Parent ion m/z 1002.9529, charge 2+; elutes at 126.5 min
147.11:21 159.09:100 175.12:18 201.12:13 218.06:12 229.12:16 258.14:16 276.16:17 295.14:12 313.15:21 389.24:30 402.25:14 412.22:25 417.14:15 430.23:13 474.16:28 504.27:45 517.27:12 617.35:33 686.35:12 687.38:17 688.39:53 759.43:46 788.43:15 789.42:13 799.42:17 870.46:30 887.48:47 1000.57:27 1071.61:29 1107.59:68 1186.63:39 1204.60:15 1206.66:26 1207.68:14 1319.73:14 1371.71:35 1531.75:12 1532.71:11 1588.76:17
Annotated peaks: y1 147.11; immonium W 159.09; int(LD-CO) 201.12; int(GC(+57.02)) 218.06; int(LD) 229.12; y2-H2O 258.14; y2 276.16; y3 389.24; b3 417.14; b4 474.16; y4 504.27; y5 617.35; y6 688.39; y7 759.43; y8-NH3 870.46; y8 887.48; y9 1000.57; y10 1071.61; y11 1186.63; y13 1371.71; y14 1531.75; y15 1588.76
Sequences that fit:
1. DDWGC(+57.02)GQDAIQAALDLEK (prob. 99%)
Molecular formula: C84H129N23O32S | Calculated mass: 2003.8895 Da | Precursor mass error: +0.9 ppm | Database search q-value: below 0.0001 | Stretches of unproven order: D1-W3, G6-Q7

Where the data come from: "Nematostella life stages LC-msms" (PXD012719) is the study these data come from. Sample source (organism): Nematostella vectensis. Protease for the digest: trypsin. The instrument was Q Exactive, and the fragmentation method was HCD.